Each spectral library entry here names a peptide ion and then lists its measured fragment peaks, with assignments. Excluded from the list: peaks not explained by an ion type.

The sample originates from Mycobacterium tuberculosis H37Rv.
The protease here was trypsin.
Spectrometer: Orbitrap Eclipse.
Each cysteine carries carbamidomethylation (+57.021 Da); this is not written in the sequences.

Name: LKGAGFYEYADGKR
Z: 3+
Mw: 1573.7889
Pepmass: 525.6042
mass: [120.081, 136.076, 175.119, 186.088, 355.189, 360.236, 475.264, 501.245, 546.302, 667.307, 709.366, 731.364, 737.394, 820.396, 838.409, 1001.466]
i: [32, 100, 50, 9, 14, 64, 31, 10, 52, 12, 70, 16, 14, 12, 51, 23]
ion: ["immonium F", "immonium Y", "y1", "internal GAG", "y6(2+)", "y3", "y4", "y8(2+)", "y5", "y12(2+)", "y6", "y13(2+)", "b7", "y7-H2O", "y7", "y8"]
Posterior probability: 99%

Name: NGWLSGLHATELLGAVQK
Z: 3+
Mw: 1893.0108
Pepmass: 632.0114
mass: [129.102, 147.112, 159.091, 258.145, 275.171, 341.127, 358.152, 502.300, 583.831, 615.380, 712.401, 760.428, 768.941, 769.443, 861.980, 862.487, 890.497, 958.559, 1029.605, 1166.643]
i: [20, 18, 86, 23, 23, 16, 54, 40, 27, 21, 80, 39, 74, 100, 15, 19, 16, 30, 46, 20]
ion: ["y1-H2O", "y1", "immonium W", "y2-NH3", "y2", "b3-NH3", "b3", "y5", "y11(2+)", "y6", "y14(2+)", "y15-NH3(2+)", "y15(2+)", "y15(2+) 13C", "y16(2+)", "y16(2+) 13C", "y17(2+)", "y9", "y10", "y11"]
Posterior probability: 99%

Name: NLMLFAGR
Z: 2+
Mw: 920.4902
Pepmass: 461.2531
mass: [120.081, 158.092, 175.119, 200.139, 211.108, 215.113, 217.137, 228.134, 232.140, 233.165, 245.131, 261.159, 286.151, 303.178, 341.163, 342.148, 359.175, 392.200, 433.218, 450.246, 546.303, 563.330, 677.346, 694.369, 807.450]
i: [6, 5, 10, 81, 2, 4, 10, 17, 3, 2, 6, 2, 5, 9, 1, 4, 14, 4, 5, 37, 2, 62, 3, 100, 3]
ion: ["immonium F", "y1-NH3", "y1", "a2", "b2-NH3", "y2-NH3", "internal LM-CO", "b2", "y2", "internal LF-CO", "internal LM", "internal LF", "y3-NH3", "y3", "b3-H2O", "b3-NH3", "b3", "internal MLF", "y4-NH3", "y4", "y5-NH3", "y5", "y6-NH3", "y6", "y7"]
Posterior probability: 99%

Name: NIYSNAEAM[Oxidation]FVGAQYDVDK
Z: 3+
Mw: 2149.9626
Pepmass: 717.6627
mass: [120.081, 129.102, 130.086, 136.076, 147.113, 200.139, 228.135, 257.124, 262.140, 273.122, 295.110, 361.208, 365.148, 391.201, 394.178, 436.183, 476.237, 639.302, 663.308, 750.333, 767.354, 775.328, 792.355, 838.391, 846.369, 863.392, 895.417, 993.411, 994.480, 1010.427, 1141.551, 1288.581, 1295.627, 1359.629]
i: [36, 6, 4, 14, 5, 74, 22, 6, 10, 3, 3, 7, 4, 5, 3, 4, 15, 17, 6, 6, 10, 3, 7, 14, 7, 10, 100, 7, 27, 12, 19, 5, 6, 4]
ion: ["immonium F", "y1-H2O", "y1-NH3", "immonium Y", "y1", "a2", "b2", "internal GAQ", "y2", "internal SNA", "internal M[Oxidation]F", "y3", "internal YSN", "b3", "internal M[Oxidation]FV", "internal YSNA", "y4", "y5", "b6", "y6-NH3", "y6", "b7-NH3", "b7", "y7", "b8-NH3", "b8", "y8", "b9-NH3", "y9", "b9", "y10", "y11", "y12-CH4SO", "y12"]
Posterior probability: 99%

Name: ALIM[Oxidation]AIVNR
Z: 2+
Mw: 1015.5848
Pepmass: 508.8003
mass: [157.133, 175.119, 185.128, 272.136, 289.162, 332.163, 384.741, 388.231, 416.738, 501.316, 572.354, 655.391, 719.389, 768.477, 832.474]
i: [47, 38, 26, 9, 10, 14, 15, 27, 15, 36, 100, 79, 70, 36, 26]
ion: ["a2", "y1", "b2", "y2-NH3", "y2", "internal IM[Oxidation]A", "y7-CH4SO(2+)", "y3", "y7(2+)", "y4", "y5", "y6-CH4SO", "y6", "y7-CH4SO", "y7"]
Posterior probability: 99%